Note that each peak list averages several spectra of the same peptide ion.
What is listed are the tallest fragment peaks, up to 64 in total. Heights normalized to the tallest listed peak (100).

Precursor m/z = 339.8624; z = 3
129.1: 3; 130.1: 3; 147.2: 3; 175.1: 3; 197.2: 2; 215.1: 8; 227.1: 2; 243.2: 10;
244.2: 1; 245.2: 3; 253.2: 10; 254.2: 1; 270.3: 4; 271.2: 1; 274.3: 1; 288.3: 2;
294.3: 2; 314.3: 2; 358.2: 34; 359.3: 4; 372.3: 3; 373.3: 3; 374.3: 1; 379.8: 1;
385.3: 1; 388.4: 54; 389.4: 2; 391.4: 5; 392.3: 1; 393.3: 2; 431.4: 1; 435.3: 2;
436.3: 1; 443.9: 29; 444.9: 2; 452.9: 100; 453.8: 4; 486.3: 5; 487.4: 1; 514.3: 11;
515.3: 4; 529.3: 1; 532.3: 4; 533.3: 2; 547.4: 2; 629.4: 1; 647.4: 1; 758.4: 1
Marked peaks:
452.9,y7²⁺
388.4,y6²⁺
358.2,b3
443.9,y7-H2O²⁺
243.2,b2
253.2,y6-H2O³⁺
391.4,y3
359.3,b3 iso1
373.3,y3-H2O
129.1,y1-H2O
147.2,y1
294.3,y2
392.3,y3 iso1
374.3,y3-H2O iso1
First choice: IEDLRPFK (0.99)
Theoretical neutral mass: 1016.5655 Da; From protein: Signal recognition particle receptor FtsY (ftsY, P10121); Location: 477-484; Order taken from the database: L4-R5

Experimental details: The sample was sourced from Escherichia coli. Precursors were fragmented using CID. MS2 resolution: low (0.5 m/z tolerance).